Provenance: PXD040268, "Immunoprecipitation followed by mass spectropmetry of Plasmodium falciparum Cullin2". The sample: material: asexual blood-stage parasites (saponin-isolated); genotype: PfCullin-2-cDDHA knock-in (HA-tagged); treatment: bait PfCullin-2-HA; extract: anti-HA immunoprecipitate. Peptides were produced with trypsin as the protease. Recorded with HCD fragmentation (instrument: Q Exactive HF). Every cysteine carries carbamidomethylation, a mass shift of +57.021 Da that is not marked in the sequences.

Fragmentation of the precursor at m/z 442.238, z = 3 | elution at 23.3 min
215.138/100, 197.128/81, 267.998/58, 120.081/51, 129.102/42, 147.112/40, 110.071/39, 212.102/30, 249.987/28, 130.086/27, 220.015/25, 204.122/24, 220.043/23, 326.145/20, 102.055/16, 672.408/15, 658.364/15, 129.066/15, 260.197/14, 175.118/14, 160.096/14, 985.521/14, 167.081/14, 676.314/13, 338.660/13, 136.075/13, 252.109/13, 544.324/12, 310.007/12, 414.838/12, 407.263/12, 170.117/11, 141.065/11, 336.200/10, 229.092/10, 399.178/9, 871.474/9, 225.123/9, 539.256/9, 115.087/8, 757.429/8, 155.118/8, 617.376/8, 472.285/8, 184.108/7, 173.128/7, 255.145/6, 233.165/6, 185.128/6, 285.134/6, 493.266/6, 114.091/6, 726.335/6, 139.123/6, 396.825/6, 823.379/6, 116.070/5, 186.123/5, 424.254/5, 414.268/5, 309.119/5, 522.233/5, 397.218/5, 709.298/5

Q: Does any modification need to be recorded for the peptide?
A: Negative.

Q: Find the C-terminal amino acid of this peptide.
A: K, that is, lysine.

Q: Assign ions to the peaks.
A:
102.055 → a1
110.071 → Imm-H
120.081 → Imm-F
129.102 → y1-H2O
130.086 → y1-NH3
147.112 → y1
215.138 → a2
225.123 → b2-H2O
260.197 → y2
326.145 → int PNN
399.178 → int NHF
407.263 → y3
493.266 → y8^2
539.256 → int PNNVN
544.324 → y4
658.364 → y5
676.314 → int PNNVNH
757.429 → y6
871.474 → y7
985.521 → y8

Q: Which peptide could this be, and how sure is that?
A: ELPNNVNHFLK
Certainty: 99%

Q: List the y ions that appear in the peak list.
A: y1, y2, y3, y4, y5, y6, y7 and y8.